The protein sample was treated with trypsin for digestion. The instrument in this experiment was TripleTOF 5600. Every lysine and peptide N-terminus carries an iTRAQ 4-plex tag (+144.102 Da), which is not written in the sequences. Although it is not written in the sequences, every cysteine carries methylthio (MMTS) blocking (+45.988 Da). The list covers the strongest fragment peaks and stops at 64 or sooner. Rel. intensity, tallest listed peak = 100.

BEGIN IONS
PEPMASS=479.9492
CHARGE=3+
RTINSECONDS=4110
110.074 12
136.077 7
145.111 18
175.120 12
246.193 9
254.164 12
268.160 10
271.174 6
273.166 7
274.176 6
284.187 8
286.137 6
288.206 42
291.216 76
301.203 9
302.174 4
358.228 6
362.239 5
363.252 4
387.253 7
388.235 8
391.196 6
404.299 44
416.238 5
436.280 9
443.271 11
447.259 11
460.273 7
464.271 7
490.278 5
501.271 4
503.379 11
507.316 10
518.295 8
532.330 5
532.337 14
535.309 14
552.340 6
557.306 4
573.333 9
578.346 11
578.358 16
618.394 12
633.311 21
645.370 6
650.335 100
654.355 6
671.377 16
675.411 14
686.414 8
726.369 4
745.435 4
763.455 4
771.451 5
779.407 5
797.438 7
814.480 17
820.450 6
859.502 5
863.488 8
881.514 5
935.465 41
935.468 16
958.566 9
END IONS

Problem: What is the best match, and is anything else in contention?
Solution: RYADIGDVIK
Confidence: 0.99
Other candidates: none

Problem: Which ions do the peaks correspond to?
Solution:
imm(Y)	136.08
b3^2	268.16
y1	291.22
y2	404.30
a2	436.28
y7-18^2	443.27
b2	464.27
a3	507.32
b3	535.31
y4	618.39
b4-17	633.31
b4	650.34
y5	675.41
b6	820.45
b7	935.47

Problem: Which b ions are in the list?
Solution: b2, b3, b4, b6 and b7.

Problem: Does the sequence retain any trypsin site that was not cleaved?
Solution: No cut occurred after R1, so the count is 1.

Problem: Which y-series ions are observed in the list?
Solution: y1, y2, y4 and y5.

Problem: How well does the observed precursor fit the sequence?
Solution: Since the calculated m/z is 479.9483, the error works out to +1.9 ppm.